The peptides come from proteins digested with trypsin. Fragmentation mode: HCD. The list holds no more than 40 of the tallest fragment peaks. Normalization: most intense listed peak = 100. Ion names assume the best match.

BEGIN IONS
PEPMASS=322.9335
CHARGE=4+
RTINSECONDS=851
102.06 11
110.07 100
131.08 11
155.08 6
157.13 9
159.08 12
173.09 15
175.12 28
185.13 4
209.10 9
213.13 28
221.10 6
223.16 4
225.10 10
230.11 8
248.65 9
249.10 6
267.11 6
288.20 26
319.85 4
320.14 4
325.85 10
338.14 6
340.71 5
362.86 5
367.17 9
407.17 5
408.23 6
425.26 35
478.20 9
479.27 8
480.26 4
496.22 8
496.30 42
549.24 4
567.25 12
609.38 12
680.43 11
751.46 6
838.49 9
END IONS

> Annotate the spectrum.
| m/z | ion |
|---|---|
| 175.12 | y1 |
| 288.20 | y2 |
| 425.26 | y3 |
| 213.13 | y3^2+ |
| 496.30 | y4 |
| 248.65 | y4^2+ |
| 609.38 | y5 |
| 680.43 | y6 |
| 340.71 | y6^2+ |
| 751.46 | y7 |
| 838.49 | y8 |
| 325.85 | y9^3+ |
| 185.13 | b2 |
| 408.23 | y3-NH3 |
| 479.27 | y4-NH3 |
| 157.13 | a2 |
| 131.08 | int(SA-CO) |
| 159.08 | int(SA) |
| 209.10 | int(AH) |
| 225.10 | int(HS) |
| 230.11 | int(SAA) |
| 249.10 | int(EH-H2O) |
| 267.11 | int(EH) |
| 320.14 | int(AEH-H2O) |
| 338.14 | int(AEH) |
| 367.17 | int(HSAA) |
| 102.06 | Imm-E |
| 110.07 | Imm-H |

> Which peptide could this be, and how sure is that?
IAEHSAALAHIR
ID confidence: 0.99

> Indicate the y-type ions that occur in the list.
y1, y2, y3, y4, y5, y6, y7, y8 and y9.

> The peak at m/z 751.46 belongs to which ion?
For m/z 751.46, the assignment is y7: the last 7 residues (AALAHIR), charge 1+.

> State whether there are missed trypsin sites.
There are none.

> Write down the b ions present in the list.
b2.